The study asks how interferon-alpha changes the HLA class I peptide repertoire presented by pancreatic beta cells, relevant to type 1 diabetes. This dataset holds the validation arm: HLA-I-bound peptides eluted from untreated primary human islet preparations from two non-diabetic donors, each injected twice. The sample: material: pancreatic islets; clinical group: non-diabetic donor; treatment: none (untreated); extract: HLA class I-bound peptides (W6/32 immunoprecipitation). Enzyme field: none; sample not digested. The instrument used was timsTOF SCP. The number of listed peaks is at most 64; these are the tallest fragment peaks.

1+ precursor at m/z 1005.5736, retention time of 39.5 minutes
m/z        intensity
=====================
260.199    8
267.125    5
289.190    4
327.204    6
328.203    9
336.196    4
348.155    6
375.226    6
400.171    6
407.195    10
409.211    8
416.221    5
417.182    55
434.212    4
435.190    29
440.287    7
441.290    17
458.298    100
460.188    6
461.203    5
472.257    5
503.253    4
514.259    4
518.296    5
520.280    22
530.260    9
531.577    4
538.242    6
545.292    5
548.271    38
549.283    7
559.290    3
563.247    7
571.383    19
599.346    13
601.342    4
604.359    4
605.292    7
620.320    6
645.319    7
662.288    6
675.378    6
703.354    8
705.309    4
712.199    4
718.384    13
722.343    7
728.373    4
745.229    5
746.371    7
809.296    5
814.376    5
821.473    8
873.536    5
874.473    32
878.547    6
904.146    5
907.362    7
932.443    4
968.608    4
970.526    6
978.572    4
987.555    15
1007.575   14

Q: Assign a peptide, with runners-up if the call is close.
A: SPSYLPTKL, high, 99%

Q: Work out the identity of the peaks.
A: 260.199 is y2 | 327.204 is int(PTK) | 348.155 is int(PSY) | 407.195 is a4 | 417.182 is b4-18 | 435.190 is b4 | 440.287 is y4-18 | 458.298 is y4 | 520.280 is a5 | 530.260 is b5-18 | 548.271 is b5 | 549.283 is b5 iso1 | 571.383 is y5 | 645.319 is b6 | 718.384 is a7 | 728.373 is b7-18 | 746.371 is b7 | 821.473 is y7 | 874.473 is b8 | 987.555 is p-18

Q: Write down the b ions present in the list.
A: b4, b5, b6, b7 and b8.

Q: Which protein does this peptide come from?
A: HEAT repeat-containing protein 5A (HEATR5A, Q86XA9), residues 105 to 113.

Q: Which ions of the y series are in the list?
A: y2, y4, y5 and y7.

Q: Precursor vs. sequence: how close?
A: The expected m/z is 1005.5615, making the error +12.0 ppm.